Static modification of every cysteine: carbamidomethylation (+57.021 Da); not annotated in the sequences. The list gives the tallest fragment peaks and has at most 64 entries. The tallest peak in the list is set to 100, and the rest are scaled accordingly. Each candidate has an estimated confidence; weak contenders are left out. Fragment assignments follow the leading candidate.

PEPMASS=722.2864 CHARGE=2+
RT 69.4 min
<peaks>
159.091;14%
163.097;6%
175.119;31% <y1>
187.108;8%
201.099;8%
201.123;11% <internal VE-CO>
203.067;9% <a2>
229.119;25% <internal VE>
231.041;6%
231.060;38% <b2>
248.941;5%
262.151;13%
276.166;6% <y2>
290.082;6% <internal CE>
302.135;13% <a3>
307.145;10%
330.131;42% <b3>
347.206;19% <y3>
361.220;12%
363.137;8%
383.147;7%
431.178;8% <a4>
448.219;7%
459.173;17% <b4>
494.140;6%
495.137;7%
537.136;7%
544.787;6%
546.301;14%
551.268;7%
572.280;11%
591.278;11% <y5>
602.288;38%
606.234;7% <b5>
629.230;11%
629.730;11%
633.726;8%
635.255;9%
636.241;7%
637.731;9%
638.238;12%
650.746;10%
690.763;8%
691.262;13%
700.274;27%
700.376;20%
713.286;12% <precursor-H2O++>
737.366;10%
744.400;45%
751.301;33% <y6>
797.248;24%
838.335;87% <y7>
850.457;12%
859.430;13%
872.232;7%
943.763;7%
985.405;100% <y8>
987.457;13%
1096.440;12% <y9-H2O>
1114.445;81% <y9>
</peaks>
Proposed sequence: DDVEFSCEDATR (0.99)
Intensity explained: 54%; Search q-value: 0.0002; Taxon: Aquifex aeolicus; Cleavage: one end was not made by the enzyme

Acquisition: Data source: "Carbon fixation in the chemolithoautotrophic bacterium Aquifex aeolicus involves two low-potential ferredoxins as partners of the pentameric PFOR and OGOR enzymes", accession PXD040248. The specimen is from Aquifex aeolicus. Sample conditions: strain: VF5; material: cells; medium: SME mineral medium with thiosulfate under H2/CO2; time: late exponential phase; extract: total protein extract (5% SDS), S-Trap digestion. Proteolysis: trypsin. Tandem mass spectra were obtained on Q Exactive by means of HCD fragmentation.